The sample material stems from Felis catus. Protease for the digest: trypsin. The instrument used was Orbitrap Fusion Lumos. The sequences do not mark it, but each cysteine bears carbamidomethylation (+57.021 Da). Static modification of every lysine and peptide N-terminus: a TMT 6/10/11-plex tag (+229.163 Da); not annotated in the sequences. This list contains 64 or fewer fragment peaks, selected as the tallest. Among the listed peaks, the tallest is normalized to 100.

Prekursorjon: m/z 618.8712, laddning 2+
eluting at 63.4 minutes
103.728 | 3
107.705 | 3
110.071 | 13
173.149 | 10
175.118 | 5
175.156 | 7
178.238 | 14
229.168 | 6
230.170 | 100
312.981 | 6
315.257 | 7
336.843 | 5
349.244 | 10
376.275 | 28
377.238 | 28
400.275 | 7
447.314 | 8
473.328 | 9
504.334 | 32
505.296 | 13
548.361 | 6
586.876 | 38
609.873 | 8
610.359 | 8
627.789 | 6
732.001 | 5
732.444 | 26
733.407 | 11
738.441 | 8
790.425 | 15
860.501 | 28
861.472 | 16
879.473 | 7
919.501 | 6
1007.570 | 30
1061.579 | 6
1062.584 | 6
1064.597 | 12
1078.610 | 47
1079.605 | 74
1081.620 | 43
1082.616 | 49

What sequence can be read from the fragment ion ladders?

Since the precursor at m/z 618.8712 has charge 2+, its neutral mass is 1235.728 Da.

Beginning at water plus a proton (19.018), read the y ions from the C-terminus:
y1 376.275: +357.257 = K(+229.16)
y2 447.314: +71.039 = A
y3 504.334: +57.020 = G
y5 732.444: +228.110 = a mass that would fit D + L/I, or E + V, or M + P
y6 860.501: +128.057 = Q
From: last y ion; to: whole peptide (MH+); difference: 376.23 = F with the terminal +229.16

With a proton (1.007) as the starting point, the b ladder from the N-terminus reads:
b1 377.238: +376.231 = F with the terminal +229.16
b2 505.296: +128.058 = Q
b4 733.407: +228.111 = a mass that would fit D + L/I, or E + V, or M + P
b5 790.425: +57.018 = G
b6 861.472: +71.047 = A
Going from the last b ion to the whole peptide (MH+ minus water): 357.25 = K(+229.16)

From these steps alone: FQ(228.111 Da)GAK.

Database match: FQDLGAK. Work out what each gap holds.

DL weighs 228.111, for the gap of 228.111.
Total: 1235.728 Da calculated, 1235.728 Da from the precursor.

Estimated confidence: almost certain
Fragment matches: y1 at 376.275, y2 at 447.314, y3 at 504.334, y5 at 732.444, y6 at 860.501, b1 at 377.238, b2 at 505.296, b4 at 733.407, b5 at 790.425, b6 at 861.472, a1 at 349.244, precursor-NH3^2 at 610.359, whole tag at 230.170